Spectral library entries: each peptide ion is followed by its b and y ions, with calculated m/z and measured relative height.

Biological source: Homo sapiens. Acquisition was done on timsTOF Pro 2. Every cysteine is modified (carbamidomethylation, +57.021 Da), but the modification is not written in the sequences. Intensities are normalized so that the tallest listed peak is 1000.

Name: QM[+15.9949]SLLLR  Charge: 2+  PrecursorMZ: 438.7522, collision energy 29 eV
288.203,660 [y(2)]; 363.133,167 [b(3)]; 401.287,638 [y(3)]; 514.371,404 [y(4)]; 601.403,1000 [y(5)]; 748.439,199 [y(6)]

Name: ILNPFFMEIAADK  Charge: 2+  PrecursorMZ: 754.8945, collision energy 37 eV
341.218,1000 [b(3)]; 517.298,991 [y(5)]; 924.450,892 [y(8)]; 1168.571,829 [y(10)]; 1282.614,613 [y(11)]

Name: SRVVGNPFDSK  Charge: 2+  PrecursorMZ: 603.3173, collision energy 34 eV
234.145,492 [y(2)]; 442.277,804 [b(4)]; 499.299,614 [b(5)]; 593.293,534 [y(5)]; 613.342,587 [b(6)]; 707.336,868 [y(6)]; 710.394,153 [b(7)]; 764.357,513 [y(7)];
857.463,386 [b(8)]; 863.426,587 [y(8)]; 972.490,1000 [b(9)]; 1059.522,413 [b(10)]

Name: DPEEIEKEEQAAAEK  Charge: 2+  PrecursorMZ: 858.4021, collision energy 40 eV
347.193,1000 [y(3)]; 471.172,717 [b(4)]; 584.256,487 [b(5)]; 875.411,823 [y(8)]; 970.436,903 [b(8)]; 1003.505,265 [y(9)]; 1099.479,478 [b(9)]; 1132.548,575 [y(10)];
1298.575,80 [b(11)]; 1374.675,549 [y(12)]

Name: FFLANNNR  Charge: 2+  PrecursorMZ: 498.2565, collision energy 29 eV
295.144,829 [b(2)]; 403.205,609 [y(3)]; 517.248,681 [y(4)]; 588.285,598 [y(5)]; 701.369,1000 [y(6)]; 848.437,609 [y(7)]

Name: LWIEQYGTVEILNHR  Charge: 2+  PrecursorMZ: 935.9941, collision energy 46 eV
413.255,1000 [b(3)]; 426.221,974 [y(3)]; 539.305,1000 [y(4)]; 652.389,672 [y(5)]; 781.432,689 [y(6)]; 833.419,819 [b(6)]; 880.500,879 [y(7)]; 1038.569,578 [y(9)];
1201.632,836 [y(10)]; 1458.734,302 [y(12)]

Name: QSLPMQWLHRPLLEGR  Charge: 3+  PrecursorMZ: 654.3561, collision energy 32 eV
232.140,822 [y(2)]; 329.182,479 [b(3)]; 545.828,681 [y(9)^2]; 638.867,1000 [y(10)^2]; 768.417,917 [y(12)^2]; 816.943,728 [y(13)^2]; 865.464,568 [b(14)^2]; 917.001,894 [y(15)^2]

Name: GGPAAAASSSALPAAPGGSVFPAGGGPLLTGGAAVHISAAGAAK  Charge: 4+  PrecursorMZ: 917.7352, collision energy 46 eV
354.177,460 [b(5)]; 417.246,483 [y(5)]; 496.251,335 [b(7)]; 575.315,545 [y(7)]; 670.315,608 [b(9)]; 825.458,244 [y(9)]; 941.469,1000 [b(12)]; 972.537,972 [y(23)^2];
1180.596,369 [b(15)]; 1280.188,830 [y(30)^2]; 1281.691,256 [y(15)]

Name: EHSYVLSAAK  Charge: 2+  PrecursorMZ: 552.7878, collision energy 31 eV
218.150,423 [y(2)]; 267.109,564 [b(2)]; 354.141,639 [b(3)]; 376.219,531 [y(4)]; 489.303,560 [y(5)]; 517.204,191 [b(4)]; 588.372,411 [y(6)]; 616.273,224 [b(5)];
729.357,423 [b(6)]; 751.435,556 [y(7)]; 838.467,1000 [y(8)]; 958.463,37 [b(9)]

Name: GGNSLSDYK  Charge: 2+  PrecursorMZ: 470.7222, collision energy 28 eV
310.176,228 [y(2)]; 425.203,202 [y(3)]; 512.235,180 [y(4)]; 625.319,269 [y(5)]; 712.351,1000 [y(6)]